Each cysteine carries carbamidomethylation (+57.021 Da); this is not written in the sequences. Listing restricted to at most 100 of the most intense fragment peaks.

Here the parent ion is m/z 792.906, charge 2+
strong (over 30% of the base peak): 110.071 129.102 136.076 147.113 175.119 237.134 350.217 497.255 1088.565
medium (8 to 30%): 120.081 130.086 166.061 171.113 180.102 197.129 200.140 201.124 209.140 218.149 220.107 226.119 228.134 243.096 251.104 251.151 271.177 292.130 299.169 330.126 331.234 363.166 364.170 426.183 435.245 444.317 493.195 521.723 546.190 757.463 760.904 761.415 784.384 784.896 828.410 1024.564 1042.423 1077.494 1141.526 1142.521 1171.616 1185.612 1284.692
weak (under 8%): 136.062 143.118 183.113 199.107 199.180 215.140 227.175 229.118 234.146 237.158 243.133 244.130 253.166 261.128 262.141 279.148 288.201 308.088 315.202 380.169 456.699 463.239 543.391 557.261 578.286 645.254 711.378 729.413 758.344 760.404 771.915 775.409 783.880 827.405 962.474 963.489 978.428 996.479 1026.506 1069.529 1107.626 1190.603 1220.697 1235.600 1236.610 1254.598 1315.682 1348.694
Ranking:
  VHIM(+15.99)PDAM(+15.99)DVILAK 0.90
Modifications: oxidation on M4 and oxidation on M8
Elemental formula: C69H117N17O21S2
Intensity explained: 43%
Backbone bonds with an ion: 8 of 13
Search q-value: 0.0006
Protein: Nebulin isoform X1 (neb, A0AC58GGB3)
Peak labels: 110.071 [Imm-H] | 129.102 [y1-H2O] | 130.086 [y1-NH3] | 147.113 [y1] | 200.140 [y2-H2O] | 201.124 [y2-NH3] | 209.140 [a2] | 218.149 [y2] | 237.134 [b2] | 331.234 [y3] | 350.217 [b3] | 444.317 [y4] | 497.255 [b4] | 521.723 [b9²⁺] | 543.391 [y5] | 546.190 [PDAM(+15.99)D internal] | 645.254 [PDAM(+15.99)DV internal] | 784.384 [precursor-NH3²⁺] | 978.428 [b9-CH4SO] | 1024.564 [y10-CH4SO] | 1042.423 [b9] | 1088.565 [y10] | 1235.600 [y11] | 1236.610 [y11+i] | 1254.598 [b11] | 1284.692 [y12-CH4SO] | 1348.694 [y12]

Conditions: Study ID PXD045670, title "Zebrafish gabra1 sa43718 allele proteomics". The biological source of the sample is Danio rerio. Experimental condition: material: whole brain homogenate. Protease: trypsin. MS instrument: Q Exactive.